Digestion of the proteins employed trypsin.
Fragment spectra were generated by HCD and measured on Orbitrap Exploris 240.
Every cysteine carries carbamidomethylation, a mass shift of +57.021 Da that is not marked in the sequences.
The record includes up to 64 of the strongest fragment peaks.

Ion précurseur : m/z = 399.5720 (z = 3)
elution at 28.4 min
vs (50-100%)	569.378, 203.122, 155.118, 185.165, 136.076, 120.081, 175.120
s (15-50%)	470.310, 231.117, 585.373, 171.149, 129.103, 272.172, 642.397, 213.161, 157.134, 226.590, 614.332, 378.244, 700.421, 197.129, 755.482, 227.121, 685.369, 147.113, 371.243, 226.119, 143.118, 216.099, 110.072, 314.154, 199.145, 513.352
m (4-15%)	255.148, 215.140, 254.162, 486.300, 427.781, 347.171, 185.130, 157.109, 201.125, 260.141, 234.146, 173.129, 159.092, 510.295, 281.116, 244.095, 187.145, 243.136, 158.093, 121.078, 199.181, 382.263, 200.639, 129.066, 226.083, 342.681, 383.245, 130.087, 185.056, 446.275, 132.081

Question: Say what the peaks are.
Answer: {"y(1)-H2O+": 157.11, "y(1)-NH3+": 158.09, "y(1)+": 175.12, "y(3)++": 200.64, "a(2)+": 216.10, "b(2)-H2O+": 226.08, "b(2)+": 244.10, "y(6)++": 378.24, "y(3)-NH3+": 383.25, "y(7)++": 427.78, "y(4)+": 513.35, "y(5)+": 642.40, "y(6)+": 755.48}

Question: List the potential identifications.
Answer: NEVVLEIPKR
Match probability: 99%
Probable co-eluting peptide: VMVVVPR (2+), giving b(2)+ 231.12, y(2)+ 272.17, y(3)+ 371.24, y(4)+ 470.31, y(5)+ 569.38, y(6)+ 700.42